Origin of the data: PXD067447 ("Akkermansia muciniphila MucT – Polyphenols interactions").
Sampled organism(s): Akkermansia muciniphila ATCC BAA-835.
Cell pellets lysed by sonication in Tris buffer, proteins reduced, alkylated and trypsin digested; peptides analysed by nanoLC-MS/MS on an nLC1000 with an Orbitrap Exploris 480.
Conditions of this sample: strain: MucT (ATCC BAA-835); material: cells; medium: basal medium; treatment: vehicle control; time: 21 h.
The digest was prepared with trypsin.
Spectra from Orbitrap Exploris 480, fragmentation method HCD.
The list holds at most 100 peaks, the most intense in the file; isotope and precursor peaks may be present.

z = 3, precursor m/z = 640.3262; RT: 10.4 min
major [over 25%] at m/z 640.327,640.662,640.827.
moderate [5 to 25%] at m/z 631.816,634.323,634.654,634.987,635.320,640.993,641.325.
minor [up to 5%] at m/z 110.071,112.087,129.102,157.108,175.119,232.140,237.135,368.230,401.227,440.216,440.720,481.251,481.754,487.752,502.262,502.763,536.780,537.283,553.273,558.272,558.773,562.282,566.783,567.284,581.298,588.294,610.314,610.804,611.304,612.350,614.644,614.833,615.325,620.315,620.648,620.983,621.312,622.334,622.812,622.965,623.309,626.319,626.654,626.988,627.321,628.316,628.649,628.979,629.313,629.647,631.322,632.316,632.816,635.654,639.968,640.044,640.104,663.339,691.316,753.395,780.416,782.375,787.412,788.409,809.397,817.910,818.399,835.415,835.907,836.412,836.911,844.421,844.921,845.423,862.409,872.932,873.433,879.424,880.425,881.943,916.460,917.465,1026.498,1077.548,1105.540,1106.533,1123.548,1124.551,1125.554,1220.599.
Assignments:
112.09,imm(R-NH3)
157.11,y1-H2O
175.12,y1
232.14,y2
502.26,b7(2+)
502.76,b7(2+) isotope
536.78,y9(2+)
537.28,y9(2+) isotope
558.27,b8-NH3(2+)
558.77,b8-NH3(2+) isotope
566.78,b8(2+)
567.28,b8(2+) isotope
614.83,y10(2+)
634.32,parent-H2O(3+)
634.65,parent-NH3(3+)
634.99,parent-NH3(3+) isotope
635.32,parent-NH3(3+) 2nd isotope
635.65,parent-NH3(3+) 3rd isotope
640.33,parent(3+)
640.66,parent(3+) isotope
640.99,parent(3+) 2nd isotope
641.33,parent(3+) 3rd isotope
663.34,y11-NH3(2+)
691.32,b5
787.41,y7
788.41,y7 isotope
809.40,y13-NH3(2+)
817.91,y13(2+)
835.42,b13-H2O(2+)
835.91,b13-NH3(2+)
836.41,b13-NH3(2+) isotope
836.91,b13-NH3(2+) 2nd isotope
844.42,b13(2+)
844.92,b13(2+) isotope
845.42,b13(2+) 2nd isotope
872.93,b14(2+)
873.43,b14(2+) isotope
916.46,y8
917.47,y8 isotope
Candidate peptides:
1) QREYNRREPVVMEGR | secure
Precursor mass error: -1.2 ppm
Explained intensity: 71%
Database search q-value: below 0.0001
From protein: Cytidylate kinase (cmk, B2UPF4)
Species: Akkermansia muciniphila
Further peaks fit a co-eluting peptide: RPFPPGQHGMR (2+, m/z 640.33): b3 401.23, b7 780.42, y7 782.38, y8 879.42, y9 1026.50, b10 1105.54, y10 1123.55